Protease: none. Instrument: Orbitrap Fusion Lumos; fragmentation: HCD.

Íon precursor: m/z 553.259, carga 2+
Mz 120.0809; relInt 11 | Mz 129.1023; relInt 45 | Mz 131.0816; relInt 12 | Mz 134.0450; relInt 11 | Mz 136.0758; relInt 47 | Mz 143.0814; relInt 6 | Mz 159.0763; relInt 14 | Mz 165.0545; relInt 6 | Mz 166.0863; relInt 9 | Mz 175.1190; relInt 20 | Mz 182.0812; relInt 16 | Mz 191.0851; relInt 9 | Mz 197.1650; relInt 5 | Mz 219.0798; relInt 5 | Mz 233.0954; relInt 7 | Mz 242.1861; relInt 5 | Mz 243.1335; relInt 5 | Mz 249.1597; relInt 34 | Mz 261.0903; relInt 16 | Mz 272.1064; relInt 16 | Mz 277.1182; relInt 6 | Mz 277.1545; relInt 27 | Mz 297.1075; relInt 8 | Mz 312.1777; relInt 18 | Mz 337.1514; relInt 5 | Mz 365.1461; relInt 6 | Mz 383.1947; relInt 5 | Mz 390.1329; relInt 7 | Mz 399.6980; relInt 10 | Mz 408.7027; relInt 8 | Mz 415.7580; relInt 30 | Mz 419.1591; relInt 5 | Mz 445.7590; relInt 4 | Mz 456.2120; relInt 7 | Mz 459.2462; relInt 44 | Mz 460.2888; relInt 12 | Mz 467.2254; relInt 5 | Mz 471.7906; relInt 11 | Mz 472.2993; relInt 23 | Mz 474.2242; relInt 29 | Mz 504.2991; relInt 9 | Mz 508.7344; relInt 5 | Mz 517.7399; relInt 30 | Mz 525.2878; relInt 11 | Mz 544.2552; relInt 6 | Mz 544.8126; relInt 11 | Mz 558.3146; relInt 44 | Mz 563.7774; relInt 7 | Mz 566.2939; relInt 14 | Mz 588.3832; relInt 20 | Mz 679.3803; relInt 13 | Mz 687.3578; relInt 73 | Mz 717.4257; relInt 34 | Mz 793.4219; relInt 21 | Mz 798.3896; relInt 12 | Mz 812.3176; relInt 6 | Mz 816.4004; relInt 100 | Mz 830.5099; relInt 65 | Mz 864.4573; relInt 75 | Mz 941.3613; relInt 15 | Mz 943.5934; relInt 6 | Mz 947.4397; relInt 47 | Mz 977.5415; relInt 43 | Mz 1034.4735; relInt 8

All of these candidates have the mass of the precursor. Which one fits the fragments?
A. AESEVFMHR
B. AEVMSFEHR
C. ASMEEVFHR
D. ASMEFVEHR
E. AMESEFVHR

Option C. The number of matched b and y ions is 4 for A, 4 for B, 13 for C, 11 for D and 7 for E.

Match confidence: near certain
Marked peaks:
  120.0809 imm F
  131.0816 a2
  159.0763 b2
  175.1190 y1
  191.0851 internal SM-28
  219.0798 internal SM
  233.0954 internal ME-28
  261.0903 internal ME
  272.1064 b3-18
  312.1777 y2
  390.1329 internal MEE
  399.6980 y6-18^2
  408.7027 y6^2
  419.1591 b4
  459.2462 y3
  474.2242 y7^2
  508.7344 y8-18^2
  517.7399 y8^2
  544.2552 prec-18^2
  558.3146 y4
  687.3578 y5
  798.3896 y6-18
  816.4004 y6
  947.4397 y7
  1034.4735 y8
Further peaks fit a co-eluting peptide: KLANIVERY (2+, m/z 553.32): y1 182.0812, b2 242.1861, y3 467.2254, y4 566.2939, y5 679.3803, y6 793.4219, y7 864.4573, y8 977.5415